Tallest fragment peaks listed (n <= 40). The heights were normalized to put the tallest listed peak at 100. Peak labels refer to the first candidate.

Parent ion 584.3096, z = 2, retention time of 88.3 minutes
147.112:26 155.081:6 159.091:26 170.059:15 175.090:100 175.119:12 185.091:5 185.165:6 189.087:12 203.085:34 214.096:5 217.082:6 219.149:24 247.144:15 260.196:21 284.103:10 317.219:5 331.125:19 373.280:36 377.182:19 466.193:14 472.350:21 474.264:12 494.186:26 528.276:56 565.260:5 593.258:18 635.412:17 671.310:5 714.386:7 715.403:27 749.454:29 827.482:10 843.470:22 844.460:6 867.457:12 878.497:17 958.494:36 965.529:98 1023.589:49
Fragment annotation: a2 = 175.090, y8 = 965.529, y3 = 373.280, b2 = 203.085, y6 = 749.454, int SENY = 494.186, y1 = 147.112, y2 = 260.196, y4 = 472.350, int SEN = 331.125, int NYV = 377.182, y7 = 878.497, y5 = 635.412, y8-18(2+) = 474.264, int SE-28 = 189.087, int SE = 217.082
Candidate: AMSENYVLLK [very strong]
Modifications: none
Mass error: +3.5 ppm
Cleavages seen: 8 of 9
Precursor neutral mass: 1166.605 Da

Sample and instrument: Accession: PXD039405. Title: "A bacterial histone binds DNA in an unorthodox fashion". Conditions of this sample: organism: Bdellovibrio bacteriovorus; material: cells; extract: whole cell extract; method: Q Exactive, HCD, 120 min gradient. The peptides come from proteins digested with trypsin. MS2 fragmentation method: HCD.